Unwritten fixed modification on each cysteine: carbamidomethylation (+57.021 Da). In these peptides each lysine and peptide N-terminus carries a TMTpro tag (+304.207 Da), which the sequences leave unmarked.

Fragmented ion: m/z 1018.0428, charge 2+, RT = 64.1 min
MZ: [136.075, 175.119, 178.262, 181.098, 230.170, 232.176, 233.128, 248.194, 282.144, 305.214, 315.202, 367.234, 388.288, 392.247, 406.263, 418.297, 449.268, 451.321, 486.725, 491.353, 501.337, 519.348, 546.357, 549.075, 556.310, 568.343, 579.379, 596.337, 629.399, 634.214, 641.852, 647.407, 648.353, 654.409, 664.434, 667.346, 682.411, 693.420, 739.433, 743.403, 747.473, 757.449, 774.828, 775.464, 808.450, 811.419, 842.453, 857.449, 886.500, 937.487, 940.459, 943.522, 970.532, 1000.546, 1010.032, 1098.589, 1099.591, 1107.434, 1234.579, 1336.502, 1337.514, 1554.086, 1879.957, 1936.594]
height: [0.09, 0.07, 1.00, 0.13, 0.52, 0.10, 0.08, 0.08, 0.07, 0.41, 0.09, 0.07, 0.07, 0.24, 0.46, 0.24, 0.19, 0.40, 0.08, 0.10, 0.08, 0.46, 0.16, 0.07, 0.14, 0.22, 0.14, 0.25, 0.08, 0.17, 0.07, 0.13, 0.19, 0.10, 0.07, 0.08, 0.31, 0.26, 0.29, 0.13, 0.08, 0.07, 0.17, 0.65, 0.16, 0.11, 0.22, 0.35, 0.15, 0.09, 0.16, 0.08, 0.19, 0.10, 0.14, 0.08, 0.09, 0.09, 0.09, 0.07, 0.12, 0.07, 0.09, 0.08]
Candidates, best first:
#1 SGFFNLQEDNQK | 99%
PTMs: only the fixed ones; Formula: C78[13C]14H141N19[15N]4O28; Calculated monoisotopic mass: 2034.0667 Da; Error: +2.1 ppm; Matched intensity: 28%; Bond coverage: 11 of 11; Source protein: Laminin subunit alpha-2 (Lama2, Q60675)
Annotation:
305.214 → whole tag
451.321 → y1
857.449 → b5
693.420 → y3
596.337 → b3
392.247 → b1
568.343 → a3
970.532 → b6
449.268 → b2
808.450 → y4
579.379 → y2
743.403 → b4
1099.591 → b7 M+1
937.487 → y5
1098.589 → b7

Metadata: The sample comes from Mus musculus. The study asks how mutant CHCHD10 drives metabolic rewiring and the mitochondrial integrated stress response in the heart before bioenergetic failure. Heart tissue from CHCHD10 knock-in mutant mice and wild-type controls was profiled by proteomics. Recorded for this sample: material: heart. The proteins underwent trypsin digestion. Instrument and fragmentation method: Orbitrap Fusion Lumos, HCD.